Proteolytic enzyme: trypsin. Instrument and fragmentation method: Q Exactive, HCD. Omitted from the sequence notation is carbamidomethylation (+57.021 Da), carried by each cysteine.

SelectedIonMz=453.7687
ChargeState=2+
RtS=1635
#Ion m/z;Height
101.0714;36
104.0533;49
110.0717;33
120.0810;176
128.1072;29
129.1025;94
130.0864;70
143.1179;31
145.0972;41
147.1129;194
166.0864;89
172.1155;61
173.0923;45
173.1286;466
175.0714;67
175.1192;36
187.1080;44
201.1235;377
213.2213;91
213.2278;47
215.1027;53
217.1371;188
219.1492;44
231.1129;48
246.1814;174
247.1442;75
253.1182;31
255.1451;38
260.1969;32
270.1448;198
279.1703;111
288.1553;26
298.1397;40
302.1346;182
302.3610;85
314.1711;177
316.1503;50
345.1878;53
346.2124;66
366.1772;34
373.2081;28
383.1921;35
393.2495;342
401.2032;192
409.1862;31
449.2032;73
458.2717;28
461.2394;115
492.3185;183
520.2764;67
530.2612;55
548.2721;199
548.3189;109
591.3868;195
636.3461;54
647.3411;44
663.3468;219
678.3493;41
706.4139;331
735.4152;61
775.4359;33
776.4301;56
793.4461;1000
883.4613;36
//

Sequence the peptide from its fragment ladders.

With m/z 453.7687 and charge 2+, the precursor has a neutral mass of 905.523 Da.

y ladder (C-terminus first), start = water + proton (19.018):
y1 147.1129: +128.0951 = K
y2 246.1814: +99.0685 = V
y3 393.2495: +147.0681 = F
y4 492.3185: +99.0690 = V
y5 591.3868: +99.0683 = V
y6 706.4139: +115.0271 = D
y7 793.4461: +87.0322 = S
Interval from the last y ion to the full peptide (MH+): 113.08 = L/I

From the N-terminus, the b series, with one proton (1.007) as its origin:
b2 201.1235: +200.1162 = a gap (could be L/I + S, or T + V, in either order)
b3 316.1503: +115.0268 = D

This spectrum was matched to ISDVVFVK, which has a computed mass of 905.522 Da. Note that the steps do not separate L from I.

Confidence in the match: near certain
Fragment assignments: {"y7": 793.4461, "a2": 173.1286, "b2": 201.1235, "y3": 393.2495, "y6": 706.4139, "y5": 591.3868, "y1": 147.1129, "internal SDVV": 401.2032, "y4": 492.3185, "internal SDV": 302.1346, "internal DVV": 314.1711, "imm(F)": 120.0810, "y2": 246.1814, "internal DVVF": 461.2394, "y1-H2O": 129.1025, "internal VF": 247.1442, "y1-NH3": 130.0864, "internal VVF": 346.2124, "internal DV": 215.1027, "b3": 316.1503, "internal VF-CO": 219.1492, "internal DV-CO": 187.1080, "b3-H2O": 298.1397, "y7-H2O": 775.4359, "a3": 288.1553}